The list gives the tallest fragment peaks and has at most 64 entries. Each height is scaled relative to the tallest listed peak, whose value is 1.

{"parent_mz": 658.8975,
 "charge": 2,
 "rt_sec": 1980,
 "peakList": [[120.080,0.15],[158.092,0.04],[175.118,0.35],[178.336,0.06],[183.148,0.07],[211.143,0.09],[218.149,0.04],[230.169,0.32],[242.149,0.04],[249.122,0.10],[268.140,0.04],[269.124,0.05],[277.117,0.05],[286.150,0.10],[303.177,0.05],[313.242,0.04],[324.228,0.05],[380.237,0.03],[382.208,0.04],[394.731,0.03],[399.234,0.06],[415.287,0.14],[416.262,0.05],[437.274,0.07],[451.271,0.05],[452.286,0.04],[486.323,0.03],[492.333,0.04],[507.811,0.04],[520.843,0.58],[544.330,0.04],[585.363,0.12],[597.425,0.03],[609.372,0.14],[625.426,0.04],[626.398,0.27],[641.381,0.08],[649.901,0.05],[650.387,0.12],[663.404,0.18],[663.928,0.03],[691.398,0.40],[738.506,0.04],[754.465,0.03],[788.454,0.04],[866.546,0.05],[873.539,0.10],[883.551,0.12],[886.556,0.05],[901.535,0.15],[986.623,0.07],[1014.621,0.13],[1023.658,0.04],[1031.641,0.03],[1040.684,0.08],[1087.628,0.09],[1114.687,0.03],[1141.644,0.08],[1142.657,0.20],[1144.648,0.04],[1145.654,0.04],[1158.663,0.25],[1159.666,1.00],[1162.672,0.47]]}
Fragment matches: 520.843 (y(7)^2), 691.398 (b(4)), 175.118 (y(1)), 230.169 (cleaved tag), 626.398 (y(5)), 663.404 (a(4)), 901.535 (b(6)), 120.080 (F immonium), 609.372 (y(5)-NH3), 415.287 (internal-GK[TMT6plex]), 1014.621 (b(7)), 650.387 (precursor-NH3^2), 585.363 (y(8)^2), 286.150 (y(2)-NH3), 873.539 (a(6)), 249.122 (a(2)), 211.143 (internal-PL), 1040.684 (y(7)), 641.381 (internal-EGK[TMT6plex]P), 183.148 (internal-PL-CO), 986.623 (a(7)), 399.234 (y(3)-NH3), 416.262 (y(3)), 303.177 (y(2)), 649.901 (precursor-H2O^2), 277.117 (b(2)), 324.228 (internal-PLL), 451.271 (b(6)^2), 158.092 (y(1)-NH3), 544.330 (internal-EGK[TMT6plex]), 788.454 (b(5)), 625.426 (internal-GK[TMT6plex]PL), 242.149 (internal-LQ), 492.333 (y(6)^2), 1023.658 (y(7)-NH3), 452.286 (internal-PLLQ), 507.811 (b(7)^2), 394.731 (b(5)^2)
Possible peptides:
1) FEGK[TMT6plex]PLLQR: secure
Modified residues: a TMT 6/10/11-plex tag on K4 | Calculated monoisotopic mass: 1315.7815 Da | Cleavages seen: 8 of 8 | From protein: BolA-like protein 2 (BOLA2, Q9H3K6) | Position in protein: 44-52 | Stretches of unproven order: none

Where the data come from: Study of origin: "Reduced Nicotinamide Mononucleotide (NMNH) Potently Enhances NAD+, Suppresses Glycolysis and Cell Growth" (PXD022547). Organism of origin: Homo sapiens. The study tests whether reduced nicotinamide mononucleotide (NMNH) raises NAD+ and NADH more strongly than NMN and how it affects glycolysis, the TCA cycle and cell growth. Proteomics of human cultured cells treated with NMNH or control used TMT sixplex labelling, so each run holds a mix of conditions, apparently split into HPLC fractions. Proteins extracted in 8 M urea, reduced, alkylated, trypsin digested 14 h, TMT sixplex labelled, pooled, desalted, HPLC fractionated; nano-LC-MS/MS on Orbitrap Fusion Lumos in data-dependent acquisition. Sample details: material: cultured cells. Cleaved with trypsin. MS/MS on Orbitrap Fusion Lumos, fragmentation by HCD.